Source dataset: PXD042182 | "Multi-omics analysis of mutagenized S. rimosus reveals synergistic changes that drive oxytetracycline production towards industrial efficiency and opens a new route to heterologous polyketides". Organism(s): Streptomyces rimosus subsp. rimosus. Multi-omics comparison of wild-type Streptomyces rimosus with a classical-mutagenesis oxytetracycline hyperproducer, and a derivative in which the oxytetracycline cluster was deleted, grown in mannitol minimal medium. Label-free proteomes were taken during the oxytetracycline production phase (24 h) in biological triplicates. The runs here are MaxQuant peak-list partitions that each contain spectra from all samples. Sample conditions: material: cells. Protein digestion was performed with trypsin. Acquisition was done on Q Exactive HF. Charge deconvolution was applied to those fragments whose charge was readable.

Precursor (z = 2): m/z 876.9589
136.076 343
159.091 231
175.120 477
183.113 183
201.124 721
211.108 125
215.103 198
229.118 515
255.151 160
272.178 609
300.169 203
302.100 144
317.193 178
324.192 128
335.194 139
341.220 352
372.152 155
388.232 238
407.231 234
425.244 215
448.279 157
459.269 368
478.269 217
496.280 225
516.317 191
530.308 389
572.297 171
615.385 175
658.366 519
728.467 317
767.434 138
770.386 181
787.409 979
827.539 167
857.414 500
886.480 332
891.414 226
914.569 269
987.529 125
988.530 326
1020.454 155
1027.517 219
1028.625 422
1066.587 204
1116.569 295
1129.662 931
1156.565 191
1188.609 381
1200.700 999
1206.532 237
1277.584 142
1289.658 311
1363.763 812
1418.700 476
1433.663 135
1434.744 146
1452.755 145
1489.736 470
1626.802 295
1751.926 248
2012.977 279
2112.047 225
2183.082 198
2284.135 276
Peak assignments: 175.120: y1 +R; 516.317: y4 +EVL; 615.385: y5 +V; 728.467: y6 +L; 827.539: y7 +V; 914.569: y8 +S; 1129.662: y10 +TN; 1200.700: y11 +A; 1363.763: y12 +Y; 372.152: b5-H2O; 136.076: immonium Y
Candidate peptides:
- GSSSAYATNSVLVEVLR (confidence 99%)
PTMs: none; Chemical formula: C75H125N21O27; Theoretical neutral mass: 1751.9054 Da; Share of listed intensity explained: 25%; Bonds covered: 9 of 16; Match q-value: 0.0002; Source protein: Gamma-glutamyl phosphate reductase (proA3, A0ABY3ZBM5); Order taken from the database: G1-A5, T8-N9, E14-L16